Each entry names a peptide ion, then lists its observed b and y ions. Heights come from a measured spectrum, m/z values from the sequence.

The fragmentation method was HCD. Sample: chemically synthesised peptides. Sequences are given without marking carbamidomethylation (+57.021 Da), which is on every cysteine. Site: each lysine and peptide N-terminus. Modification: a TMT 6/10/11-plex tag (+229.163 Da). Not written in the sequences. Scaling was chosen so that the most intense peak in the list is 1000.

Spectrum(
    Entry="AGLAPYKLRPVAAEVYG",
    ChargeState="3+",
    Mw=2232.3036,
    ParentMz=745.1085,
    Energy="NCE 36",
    mz=np.array([239.103,301.207,338.171,358.229,471.313,542.350,580.366,636.908,714.958,846.488,848.537,882.006,884.056,948.577,967.059,998.111]),
    intensity=np.array([441,73,15,44,118,206,147,44,59,44,59,15,103,1000,15,221]),
    assignment=["y2","b1","y3","b2","b3","b4","b7(2+)","b8(2+)","b9(2+)","y13(2+)","b12(2+)","y14(2+)","b13(2+)","b14(2+)","y16(2+)","b15(2+)"]
)

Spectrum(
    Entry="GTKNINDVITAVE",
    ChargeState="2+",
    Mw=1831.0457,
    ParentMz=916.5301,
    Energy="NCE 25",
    mz=np.array([148.060,247.129,318.166,419.214,532.298,543.837,601.351,650.885,707.427,745.497,757.951,793.469,843.004,972.624,1201.694,1300.763,1413.847]),
    intensity=np.array([20,90,20,60,20,30,460,400,700,10,600,1000,890,10,30,30,20]),
    assignment=["y1","y2","y3","y4","y5","b6(2+)","b7(2+)","b8(2+)","b9(2+)","b3","b10(2+)","b11(2+)","b12(2+)","b5","b7","b8","b9"]
)

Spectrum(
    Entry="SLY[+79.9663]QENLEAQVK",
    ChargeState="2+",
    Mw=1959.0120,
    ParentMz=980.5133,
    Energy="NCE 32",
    mz=np.array([317.202,376.276,430.286,475.344,603.403,673.316,674.440,801.375,803.482,916.567,930.417,1030.609,1044.460,1157.544,1159.652,1286.587,1357.624,1485.682,1530.740,1584.751,1643.824]),
    intensity=np.array([340,1000,260,440,230,200,510,180,330,200,230,230,240,190,130,290,140,150,50,170,60]),
    assignment=["b1","y1","b2","y2","y3","b3","y4","b4","y5","y6","b5","y7","b6","b7","y8","b8","b9","b10","y10","b11","y11"]
)

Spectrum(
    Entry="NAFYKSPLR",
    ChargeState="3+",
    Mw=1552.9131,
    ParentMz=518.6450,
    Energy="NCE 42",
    mz=np.array([175.119,288.203,344.213,385.256,415.250,472.288,496.808,541.824,562.319,570.342,585.340,605.861,690.408,725.382,829.546,1139.677]),
    intensity=np.array([1000,20,330,140,510,150,60,560,470,120,640,150,240,120,40,30]),
    assignment=["y1","y2","b1","y3","b2","y4","y6(2+)","b5(2+)","b3","y7(2+)","b6(2+)","y8(2+)","b8(2+)","b4","y5","y7"]
)

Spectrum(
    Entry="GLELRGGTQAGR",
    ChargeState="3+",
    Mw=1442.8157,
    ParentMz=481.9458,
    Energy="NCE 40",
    mz=np.array([175.119,232.140,287.192,303.178,399.755,400.276,401.718,431.236,456.777,458.260,507.301,522.781,529.318,532.284,571.330,579.323,589.305,606.849,635.359,642.402,646.327]),
    intensity=np.array([730,80,200,150,50,430,30,130,40,620,160,30,1000,70,260,30,130,70,170,140,750]),
    assignment=["y1","y2","b1","y3","b5(2+)","b2","y8(2+)","y4","b7(2+)","y9(2+)","b8(2+)","y10(2+)","b3","y5","b9(2+)","y11(2+)","y6","b10(2+)","b11(2+)","b4","y7"]
)

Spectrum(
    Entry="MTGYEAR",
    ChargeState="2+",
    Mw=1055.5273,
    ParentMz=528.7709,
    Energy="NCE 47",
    mz=np.array([175.119,246.156,361.211,375.199,462.258,519.280,538.262,595.283,682.343,696.331,811.386]),
    intensity=np.array([1000,1000,280,40,180,650,30,90,370,120,180]),
    assignment=["y1","y2","b1","y3","b2","b3","y4","y5","b4","y6","b5"]
)

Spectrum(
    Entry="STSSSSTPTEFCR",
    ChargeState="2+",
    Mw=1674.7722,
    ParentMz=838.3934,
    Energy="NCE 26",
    mz=np.array([175.119,317.202,335.150,418.250,482.218,505.282,592.314,766.378,809.361,867.426,910.409,997.441,1065.526,1084.473,1171.505,1194.569,1258.537,1341.637,1359.584,1501.668]),
    intensity=np.array([410,400,100,250,590,200,210,250,580,1000,150,190,80,250,200,560,280,120,370,230]),
    assignment=["y1","b1","y2","b2","y3","b3","b4","b6","y6","b7","y7","y8","b9","y9","y10","b10","y11","b11","y12","b12"]
)

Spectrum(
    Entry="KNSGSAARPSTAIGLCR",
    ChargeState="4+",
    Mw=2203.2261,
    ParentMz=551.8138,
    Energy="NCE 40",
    mz=np.array([175.119,294.218,309.673,335.150,351.239,394.755,410.915,423.266,443.266,448.234,466.782,472.277,502.300,505.255,505.960,529.639,537.819,565.809,567.333,586.341,601.327,615.870,618.339,624.035,636.846,677.379,680.362,689.376,708.872,752.388,758.436,790.424,793.954,809.410,850.496,877.456,879.007,935.549,974.509,1074.631]),
    intensity=np.array([947,123,18,88,88,88,246,123,35,70,421,35,684,544,88,228,438,35,105,649,88,35,333,140,88,228,105,386,140,175,88,281,123,211,70,263,351,70,1000,53]),
    assignment=["y1","b1(2+)","y5(2+)","y2","b2(2+)","b3(2+)","b8(3+)","b4(2+)","b9(3+)","y3","b5(2+)","b10(3+)","b6(2+)","y4","b11(3+)","b12(3+)","b7(2+)","y10(2+)","b13(3+)","b14(3+)","y11(2+)","b8(2+)","y5","b15(3+)","y12(2+)","b16(3+)","y13(2+)","y6","y14(2+)","y15(2+)","b11(2+)","y7","b12(2+)","y16(2+)","b13(2+)","y8","b14(2+)","b15(2+)","y9","b7"]
)

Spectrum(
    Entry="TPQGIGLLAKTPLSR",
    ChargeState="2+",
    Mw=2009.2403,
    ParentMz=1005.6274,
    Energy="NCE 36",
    mz=np.array([175.119,262.151,331.218,472.288,556.329,573.336,613.351,642.914,719.463,726.435,769.987,783.456,818.514,840.522,896.540,918.572,930.593,1001.630,1009.624,1114.715,1227.799,1284.820,1397.904,1437.919,1454.926,1680.037]),
    intensity=np.array([260,60,910,170,120,80,70,80,80,160,50,80,60,1000,100,80,100,150,100,110,70,320,60,60,140,710]),
    assignment=["y1","y2","b1","y4","b3","y5","b4","y10(2+)","b10(2+)","b5","b11(2+)","b6","b12(2+)","y14(2+)","b7","b14(2+)","y6","y7","b8","y8","y9","y10","y11","b10","y12","y14"]
)

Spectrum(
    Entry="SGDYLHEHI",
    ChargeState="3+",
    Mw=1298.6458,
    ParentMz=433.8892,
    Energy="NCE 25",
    mz=np.array([132.102,268.135,269.161,324.677,374.224,398.203,406.208,451.732,489.251,516.253,535.262,584.783,648.346,652.314,765.398,1031.500]),
    intensity=np.array([270,390,350,110,40,170,310,150,1000,420,600,820,90,890,240,90]),
    assignment=["y1","y4(2+)","y2","y5(2+)","b2","y3","y6(2+)","b6(2+)","b3","b7(2+)","y4","b8(2+)","y5","b4","b5","b7"]
)